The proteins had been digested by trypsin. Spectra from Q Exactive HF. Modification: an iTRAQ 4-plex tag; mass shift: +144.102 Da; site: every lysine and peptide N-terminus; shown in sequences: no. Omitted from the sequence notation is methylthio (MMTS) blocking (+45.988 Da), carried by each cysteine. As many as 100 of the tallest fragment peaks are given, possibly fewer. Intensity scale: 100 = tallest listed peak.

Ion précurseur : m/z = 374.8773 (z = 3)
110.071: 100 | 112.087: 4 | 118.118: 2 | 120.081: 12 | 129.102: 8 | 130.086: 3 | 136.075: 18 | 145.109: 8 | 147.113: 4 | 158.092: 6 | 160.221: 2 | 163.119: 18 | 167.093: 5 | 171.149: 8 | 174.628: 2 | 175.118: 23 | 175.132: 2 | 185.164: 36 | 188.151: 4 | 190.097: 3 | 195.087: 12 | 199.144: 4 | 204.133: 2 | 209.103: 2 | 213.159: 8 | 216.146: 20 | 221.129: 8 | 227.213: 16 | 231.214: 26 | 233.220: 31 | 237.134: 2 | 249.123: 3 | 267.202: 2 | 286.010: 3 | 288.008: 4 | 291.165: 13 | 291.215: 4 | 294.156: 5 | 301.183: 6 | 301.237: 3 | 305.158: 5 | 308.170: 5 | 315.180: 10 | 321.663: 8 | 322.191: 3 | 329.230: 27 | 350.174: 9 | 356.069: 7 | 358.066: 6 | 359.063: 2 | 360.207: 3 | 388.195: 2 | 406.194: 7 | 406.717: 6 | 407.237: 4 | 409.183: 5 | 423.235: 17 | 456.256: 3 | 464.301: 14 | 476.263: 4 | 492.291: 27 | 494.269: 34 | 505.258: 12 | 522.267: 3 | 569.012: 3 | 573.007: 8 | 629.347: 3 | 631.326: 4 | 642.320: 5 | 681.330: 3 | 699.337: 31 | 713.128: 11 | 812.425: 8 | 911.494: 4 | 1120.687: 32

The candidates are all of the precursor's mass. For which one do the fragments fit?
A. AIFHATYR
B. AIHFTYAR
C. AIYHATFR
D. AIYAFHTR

Final answer: C, AIYHATFR. The counts of b and y ions that match are 3 for A, 3 for B, 10 for C and 5 for D.

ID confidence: high, 99%
Peaks accounted for: imm. H 110.07 | y4 494.27 | b3 492.29 | b2 329.23 | y1 175.12 | b1 216.15 | imm. Y 136.08 | y3 423.24 | a3 464.30 | imm. F 120.08 | b4^2+ 315.18 | int. TF-CO 221.13 | cleaved tag 145.11 | y1-NH3 158.09 | y2-NH3 305.16 | a1 188.15 | y5 631.33 | y4-H2O 476.26 | imm. R-NH3 112.09 | a2 301.24 | int. TF 249.12 | b4 629.35 | y2 322.19 | int. HA 209.10